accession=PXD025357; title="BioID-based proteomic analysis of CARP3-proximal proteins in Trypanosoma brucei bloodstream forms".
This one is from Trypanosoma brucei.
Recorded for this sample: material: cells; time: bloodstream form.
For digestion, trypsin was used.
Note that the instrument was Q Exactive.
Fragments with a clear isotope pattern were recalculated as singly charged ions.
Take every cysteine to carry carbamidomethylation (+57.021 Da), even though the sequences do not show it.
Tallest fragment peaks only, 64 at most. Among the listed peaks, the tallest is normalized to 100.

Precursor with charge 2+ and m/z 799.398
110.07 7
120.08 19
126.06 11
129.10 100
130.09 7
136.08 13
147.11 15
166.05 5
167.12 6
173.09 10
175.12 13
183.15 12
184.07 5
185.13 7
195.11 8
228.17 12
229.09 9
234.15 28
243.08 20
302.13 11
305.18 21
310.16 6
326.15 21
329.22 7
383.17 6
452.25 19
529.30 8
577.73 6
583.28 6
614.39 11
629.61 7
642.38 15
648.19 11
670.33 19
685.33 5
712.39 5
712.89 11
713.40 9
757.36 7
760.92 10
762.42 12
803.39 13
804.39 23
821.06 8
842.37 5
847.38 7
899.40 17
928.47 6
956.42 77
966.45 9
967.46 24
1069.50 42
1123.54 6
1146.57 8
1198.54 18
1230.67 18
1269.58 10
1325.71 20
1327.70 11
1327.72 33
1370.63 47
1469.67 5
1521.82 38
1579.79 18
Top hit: KVTAELGGGDSMFASK
Confidence: 99%
Calculated monoisotopic mass: 1596.7818 Da
Bonds covered: 13 of 15
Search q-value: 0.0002
Species: Trypanosoma brucei
Observed mass: 1596.781 Da
Marked peaks:
110.07 7 n/a
120.08 19 immonium F
126.06 11 n/a
129.10 100 y(1)-H2O+
130.09 7 y(1)-NH3+
136.08 13 n/a
147.11 15 y(1)+
166.05 5 n/a
167.12 6 n/a
173.09 10 int(TA)
175.12 13 n/a
183.15 12 n/a
184.07 5 n/a
185.13 7 n/a
195.11 8 n/a
228.17 12 b(2)+
229.09 9 n/a
234.15 28 y(2)+
243.08 20 n/a
302.13 11 int(TAE)
305.18 21 y(3)+
310.16 6 n/a
326.15 21 n/a
329.22 7 b(3)+
383.17 6 n/a
452.25 19 y(4)+
529.30 8 b(5)+
577.73 6 n/a
583.28 6 y(5)+
614.39 11 a(6)+
629.61 7 n/a
642.38 15 b(6)+
648.19 11 n/a
670.33 19 y(6)+
685.33 5 n/a
712.39 5 n/a
712.89 11 n/a
713.40 9 n/a
757.36 7 n/a
760.92 10 n/a
762.42 12 n/a
803.39 13 n/a
804.39 23 n/a
821.06 8 n/a
842.37 5 y(8)+
847.38 7 n/a
899.40 17 y(9)+
928.47 6 b(10)+
956.42 77 y(10)+
966.45 9 n/a
967.46 24 n/a
1069.50 42 y(11)+
1123.54 6 n/a
1146.57 8 b(12)+
1198.54 18 y(12)+
1230.67 18 n/a
1269.58 10 y(13)+
1325.71 20 n/a
1327.70 11 n/a
1327.72 33 n/a
1370.63 47 y(14)+
1469.67 5 n/a
1521.82 38 n/a
1579.79 18 n/a